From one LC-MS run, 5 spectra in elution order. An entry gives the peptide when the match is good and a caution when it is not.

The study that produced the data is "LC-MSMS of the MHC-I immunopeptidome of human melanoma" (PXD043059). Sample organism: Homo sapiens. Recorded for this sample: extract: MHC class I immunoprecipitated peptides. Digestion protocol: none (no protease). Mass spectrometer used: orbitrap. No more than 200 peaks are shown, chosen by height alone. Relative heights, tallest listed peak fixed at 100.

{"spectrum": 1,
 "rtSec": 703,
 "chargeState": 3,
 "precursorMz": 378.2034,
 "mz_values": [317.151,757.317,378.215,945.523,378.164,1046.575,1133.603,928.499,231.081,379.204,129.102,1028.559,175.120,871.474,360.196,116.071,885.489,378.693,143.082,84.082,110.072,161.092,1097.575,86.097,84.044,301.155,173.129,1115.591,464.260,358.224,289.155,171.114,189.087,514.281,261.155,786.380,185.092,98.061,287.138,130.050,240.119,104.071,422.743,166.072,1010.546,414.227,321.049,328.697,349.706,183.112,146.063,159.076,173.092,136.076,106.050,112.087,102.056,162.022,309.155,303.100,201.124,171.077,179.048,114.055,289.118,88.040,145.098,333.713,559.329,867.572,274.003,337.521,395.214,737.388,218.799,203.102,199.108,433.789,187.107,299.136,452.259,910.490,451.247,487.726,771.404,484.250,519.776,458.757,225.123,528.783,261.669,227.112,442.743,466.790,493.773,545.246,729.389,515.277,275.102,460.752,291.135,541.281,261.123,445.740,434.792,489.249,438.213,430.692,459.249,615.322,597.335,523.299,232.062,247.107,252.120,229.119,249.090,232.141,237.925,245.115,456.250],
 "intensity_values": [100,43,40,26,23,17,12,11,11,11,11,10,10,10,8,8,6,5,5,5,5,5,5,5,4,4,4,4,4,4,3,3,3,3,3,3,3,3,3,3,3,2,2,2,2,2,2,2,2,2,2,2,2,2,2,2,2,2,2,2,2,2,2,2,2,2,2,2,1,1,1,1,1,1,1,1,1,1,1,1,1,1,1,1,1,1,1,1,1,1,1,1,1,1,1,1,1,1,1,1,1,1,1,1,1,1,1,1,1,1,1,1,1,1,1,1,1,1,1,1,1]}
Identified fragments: no ion series assigned
Proposed sequence: none found
Measured neutral mass: 1131.588 Da

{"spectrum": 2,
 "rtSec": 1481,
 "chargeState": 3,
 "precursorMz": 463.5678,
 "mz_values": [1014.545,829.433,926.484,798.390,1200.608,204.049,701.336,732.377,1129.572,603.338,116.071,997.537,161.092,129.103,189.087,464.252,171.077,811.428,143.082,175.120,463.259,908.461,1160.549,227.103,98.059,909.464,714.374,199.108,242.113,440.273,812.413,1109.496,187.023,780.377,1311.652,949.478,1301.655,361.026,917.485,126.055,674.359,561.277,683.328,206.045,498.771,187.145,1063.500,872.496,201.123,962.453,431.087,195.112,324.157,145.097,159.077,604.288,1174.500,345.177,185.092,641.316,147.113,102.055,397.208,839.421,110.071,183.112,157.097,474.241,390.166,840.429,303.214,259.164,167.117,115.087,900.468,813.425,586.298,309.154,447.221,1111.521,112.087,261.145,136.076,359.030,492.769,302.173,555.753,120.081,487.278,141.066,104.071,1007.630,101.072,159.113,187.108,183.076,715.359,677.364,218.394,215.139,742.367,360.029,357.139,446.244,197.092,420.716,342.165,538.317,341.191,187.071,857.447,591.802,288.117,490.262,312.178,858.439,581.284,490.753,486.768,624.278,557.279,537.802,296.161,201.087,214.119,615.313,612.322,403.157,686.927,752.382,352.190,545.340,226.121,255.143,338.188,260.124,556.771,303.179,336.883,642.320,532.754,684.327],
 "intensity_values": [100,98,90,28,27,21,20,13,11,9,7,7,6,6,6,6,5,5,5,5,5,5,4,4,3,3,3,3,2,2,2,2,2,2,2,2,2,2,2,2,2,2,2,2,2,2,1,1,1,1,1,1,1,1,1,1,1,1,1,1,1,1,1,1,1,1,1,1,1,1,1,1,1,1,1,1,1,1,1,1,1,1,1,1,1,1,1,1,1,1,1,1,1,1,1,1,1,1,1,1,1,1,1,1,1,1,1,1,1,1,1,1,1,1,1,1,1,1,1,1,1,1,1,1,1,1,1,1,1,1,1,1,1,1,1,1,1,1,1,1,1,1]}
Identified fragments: no ion series assigned
Proposed sequence: none found
Measured neutral mass: 1387.682 Da

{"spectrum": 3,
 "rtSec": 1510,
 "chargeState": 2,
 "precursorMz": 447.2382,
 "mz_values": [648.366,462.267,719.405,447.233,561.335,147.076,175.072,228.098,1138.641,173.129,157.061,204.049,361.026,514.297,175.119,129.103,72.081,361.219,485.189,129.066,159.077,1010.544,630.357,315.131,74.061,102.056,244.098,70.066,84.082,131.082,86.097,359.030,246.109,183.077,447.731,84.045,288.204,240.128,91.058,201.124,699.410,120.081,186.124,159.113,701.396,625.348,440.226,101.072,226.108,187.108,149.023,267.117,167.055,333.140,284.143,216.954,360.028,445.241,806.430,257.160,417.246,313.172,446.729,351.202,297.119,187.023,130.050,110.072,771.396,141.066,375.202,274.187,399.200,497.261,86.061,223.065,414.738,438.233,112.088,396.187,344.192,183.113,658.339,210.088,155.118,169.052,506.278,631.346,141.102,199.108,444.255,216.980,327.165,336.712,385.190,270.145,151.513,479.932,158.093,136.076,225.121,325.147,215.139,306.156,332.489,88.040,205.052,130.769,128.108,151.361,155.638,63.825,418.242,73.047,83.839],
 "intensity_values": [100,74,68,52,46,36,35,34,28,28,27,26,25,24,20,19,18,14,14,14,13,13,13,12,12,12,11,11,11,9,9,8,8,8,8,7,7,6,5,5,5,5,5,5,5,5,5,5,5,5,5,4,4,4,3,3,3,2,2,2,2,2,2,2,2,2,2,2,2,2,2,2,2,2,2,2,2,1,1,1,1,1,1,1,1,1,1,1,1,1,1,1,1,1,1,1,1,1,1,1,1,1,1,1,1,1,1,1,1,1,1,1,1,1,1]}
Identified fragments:
y1 +R: 175.119
y2 +V: 274.187
y3 +S: 361.219
y4 +T: 462.267
y5 +V: 561.335
y6 +S: 648.366
y7 +A: 719.405
y8 +S: 806.430
b2 +SS: 175.072
b3 +A: 246.109
b4 +S: 333.140
y1-NH3: 158.093
y2-NH3: 257.160
y3-NH3: 344.192
y4-H2O: 444.255
y4-NH3: 445.241
y6-H2O: 630.357
y6-NH3: 631.346
y7-H2O: 701.396
y7-H2O^2: 351.202
b2-H2O: 157.061
b3-H2O: 228.098
b4-H2O: 315.131
a2: 147.076
precursor-H2O^2: 438.233
int. SA-CO: 131.082
int. SA-H2O: 141.066
int. SA: 159.077
int. SV-CO: 159.113
int. VT-CO: 173.129
int. VT-H2O: 183.113
int. SV: 187.108
int. VT: 201.124
imm V: 72.081
imm T: 74.061
imm R-NH3: 112.088
Proposed sequence: SSASVTSVR - 0.99
Measured neutral mass: 892.462 Da

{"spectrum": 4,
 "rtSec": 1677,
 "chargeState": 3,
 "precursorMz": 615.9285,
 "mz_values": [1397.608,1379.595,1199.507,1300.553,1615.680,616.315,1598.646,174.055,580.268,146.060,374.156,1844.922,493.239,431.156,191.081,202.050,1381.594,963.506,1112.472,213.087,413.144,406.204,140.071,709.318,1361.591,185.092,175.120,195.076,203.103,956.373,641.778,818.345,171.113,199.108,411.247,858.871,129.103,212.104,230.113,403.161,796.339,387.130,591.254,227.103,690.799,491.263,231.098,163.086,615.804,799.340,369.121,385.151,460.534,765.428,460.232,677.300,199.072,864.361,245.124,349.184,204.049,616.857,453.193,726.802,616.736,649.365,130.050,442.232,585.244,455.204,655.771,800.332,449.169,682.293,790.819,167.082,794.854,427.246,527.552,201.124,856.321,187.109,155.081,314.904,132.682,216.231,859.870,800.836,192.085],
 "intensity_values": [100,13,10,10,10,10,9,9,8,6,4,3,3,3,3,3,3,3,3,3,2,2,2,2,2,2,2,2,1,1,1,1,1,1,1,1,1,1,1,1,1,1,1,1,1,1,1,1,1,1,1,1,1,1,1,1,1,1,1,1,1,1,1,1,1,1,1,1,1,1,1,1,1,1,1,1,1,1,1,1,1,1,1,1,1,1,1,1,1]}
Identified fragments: no ion series assigned
Proposed sequence: no peptide assigned
Measured neutral mass: 1844.764 Da

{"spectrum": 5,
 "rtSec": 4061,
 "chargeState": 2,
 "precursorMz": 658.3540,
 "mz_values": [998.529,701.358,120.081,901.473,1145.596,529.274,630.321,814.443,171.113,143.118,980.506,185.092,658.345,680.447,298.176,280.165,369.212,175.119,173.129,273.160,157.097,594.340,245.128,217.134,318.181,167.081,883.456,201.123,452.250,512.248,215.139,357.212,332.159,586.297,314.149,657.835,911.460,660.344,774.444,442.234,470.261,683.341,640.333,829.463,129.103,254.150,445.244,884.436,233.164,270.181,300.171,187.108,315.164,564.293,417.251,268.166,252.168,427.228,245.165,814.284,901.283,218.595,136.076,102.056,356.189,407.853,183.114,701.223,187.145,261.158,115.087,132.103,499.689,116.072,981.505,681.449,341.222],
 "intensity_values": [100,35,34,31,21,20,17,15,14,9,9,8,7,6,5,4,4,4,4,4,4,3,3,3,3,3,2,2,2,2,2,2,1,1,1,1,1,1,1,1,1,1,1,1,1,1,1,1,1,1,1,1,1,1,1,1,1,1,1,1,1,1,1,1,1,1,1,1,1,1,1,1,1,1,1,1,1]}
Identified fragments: no ion series assigned
Proposed sequence: no reliable match
Measured neutral mass: 1314.693 Da